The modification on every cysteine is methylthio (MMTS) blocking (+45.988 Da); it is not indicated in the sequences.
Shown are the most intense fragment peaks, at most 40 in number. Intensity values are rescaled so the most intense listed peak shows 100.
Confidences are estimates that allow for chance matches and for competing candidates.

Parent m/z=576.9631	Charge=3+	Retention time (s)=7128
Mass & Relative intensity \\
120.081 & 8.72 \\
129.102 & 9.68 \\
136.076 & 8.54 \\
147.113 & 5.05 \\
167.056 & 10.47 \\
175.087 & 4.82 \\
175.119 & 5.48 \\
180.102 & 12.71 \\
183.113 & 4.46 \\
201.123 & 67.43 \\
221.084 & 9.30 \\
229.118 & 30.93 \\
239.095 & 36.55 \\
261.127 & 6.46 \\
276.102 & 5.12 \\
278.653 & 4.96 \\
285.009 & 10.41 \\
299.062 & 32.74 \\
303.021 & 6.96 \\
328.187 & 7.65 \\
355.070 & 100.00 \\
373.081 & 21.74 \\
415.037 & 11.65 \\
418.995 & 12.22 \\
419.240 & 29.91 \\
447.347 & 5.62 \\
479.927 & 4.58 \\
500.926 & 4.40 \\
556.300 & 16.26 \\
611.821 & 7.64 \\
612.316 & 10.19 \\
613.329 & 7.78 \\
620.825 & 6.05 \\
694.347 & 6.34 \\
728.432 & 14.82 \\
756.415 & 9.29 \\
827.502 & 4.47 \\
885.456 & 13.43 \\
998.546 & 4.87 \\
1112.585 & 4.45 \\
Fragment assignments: 120.081: F immonium, 175.119: y1, 201.123: a2, 229.118: b2, 278.653: y4^2+, 328.187: y5^2+, 419.240: y3, 500.926: y12^3+, 556.300: y4, 611.821: y10-H2O^2+, 612.316: y10-NH3^2+, 620.825: y10^2+, 694.347: y11^2+, 756.415: y6, 885.456: y7, 998.546: y8, 1112.585: y9
Putative peptide: DILM[Oxidation]QNIETVHPFR
Certainty: 0.99
Mods: oxidation on M4
Formula: C76H121N21O23S
Precursor mass error: +0.6 ppm
Matched intensity: 41%
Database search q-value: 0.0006
Neutral mass: 1727.867 Da

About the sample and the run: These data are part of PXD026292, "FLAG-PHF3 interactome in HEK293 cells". organism=Homo sapiens. Recorded for this sample: strain: HEK293T; material: cells (anti-FLAG immunoprecipitate); time: 48 h after transfection. The protease here was trypsin. For these measurements the instrument was Q Exactive and fragmentation was done by HCD.